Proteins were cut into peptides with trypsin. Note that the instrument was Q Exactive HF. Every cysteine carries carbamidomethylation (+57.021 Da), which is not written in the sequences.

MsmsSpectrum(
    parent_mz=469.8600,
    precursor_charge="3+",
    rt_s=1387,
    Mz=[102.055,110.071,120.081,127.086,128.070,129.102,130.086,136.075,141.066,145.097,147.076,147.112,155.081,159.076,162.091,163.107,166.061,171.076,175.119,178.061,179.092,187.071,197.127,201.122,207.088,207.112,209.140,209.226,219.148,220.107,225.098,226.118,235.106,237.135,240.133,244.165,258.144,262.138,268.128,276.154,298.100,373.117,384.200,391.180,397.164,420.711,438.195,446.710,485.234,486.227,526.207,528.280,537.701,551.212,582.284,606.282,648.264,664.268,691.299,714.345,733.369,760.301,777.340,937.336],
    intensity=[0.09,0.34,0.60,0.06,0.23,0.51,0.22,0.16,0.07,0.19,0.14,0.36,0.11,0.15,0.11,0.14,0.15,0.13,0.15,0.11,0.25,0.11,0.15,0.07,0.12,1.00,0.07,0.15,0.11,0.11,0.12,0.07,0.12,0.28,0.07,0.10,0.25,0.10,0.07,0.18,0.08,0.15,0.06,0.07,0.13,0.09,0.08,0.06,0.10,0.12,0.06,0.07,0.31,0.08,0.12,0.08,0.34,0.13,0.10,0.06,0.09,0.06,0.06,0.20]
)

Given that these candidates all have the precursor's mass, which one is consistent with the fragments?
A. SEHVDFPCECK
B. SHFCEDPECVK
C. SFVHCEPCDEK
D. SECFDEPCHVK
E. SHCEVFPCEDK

C (SFVHCEPCDEK). How many b and y ions does each candidate match? 2 for A, 3 for B, 9 for C, 1 for D and 7 for E.

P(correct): 0.99
Fragment matches:
ion	m/z
a2	207.112
immonium F	120.081
y1-H2O	129.102
y1	147.112
immonium H	110.071
y5	648.264
y8^2	537.701
VH internal	237.135
y2-H2O	258.144
y1-NH3	130.086
y7	937.336
y2	276.154
PCD internal	373.117
VHC internal	397.164
b2	235.106
immonium E	102.055
y4	551.212
VH-CO internal	209.140
y3	391.180
b6	760.301
VHCE internal	526.207
FVH internal	384.200